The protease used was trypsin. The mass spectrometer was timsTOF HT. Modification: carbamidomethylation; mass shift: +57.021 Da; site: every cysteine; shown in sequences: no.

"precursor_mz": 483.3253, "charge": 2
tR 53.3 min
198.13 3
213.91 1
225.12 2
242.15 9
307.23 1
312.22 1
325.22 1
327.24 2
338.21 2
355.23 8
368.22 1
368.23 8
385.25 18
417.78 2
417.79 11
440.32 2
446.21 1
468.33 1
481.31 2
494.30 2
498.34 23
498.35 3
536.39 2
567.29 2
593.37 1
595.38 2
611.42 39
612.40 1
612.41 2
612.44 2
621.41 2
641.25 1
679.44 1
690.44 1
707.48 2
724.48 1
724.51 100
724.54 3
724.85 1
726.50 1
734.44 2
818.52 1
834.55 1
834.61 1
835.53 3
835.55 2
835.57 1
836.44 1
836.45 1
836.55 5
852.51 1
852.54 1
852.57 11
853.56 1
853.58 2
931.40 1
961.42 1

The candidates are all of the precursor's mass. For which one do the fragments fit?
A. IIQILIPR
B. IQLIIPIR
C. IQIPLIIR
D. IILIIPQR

Choice B (IQLIIPIR).

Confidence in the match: almost certain
What each peak is: y6 (724.51) | y5 (611.42) | y4 (498.34) | y3 (385.25) | y7 (852.57) | b2 (242.15) | b3 (355.23) | y3-NH3 (368.23) | y7-NH3 (835.55) | y4-NH3 (481.31) | a3 (327.24) | b3-NH3 (338.21) | y6-NH3 (707.48)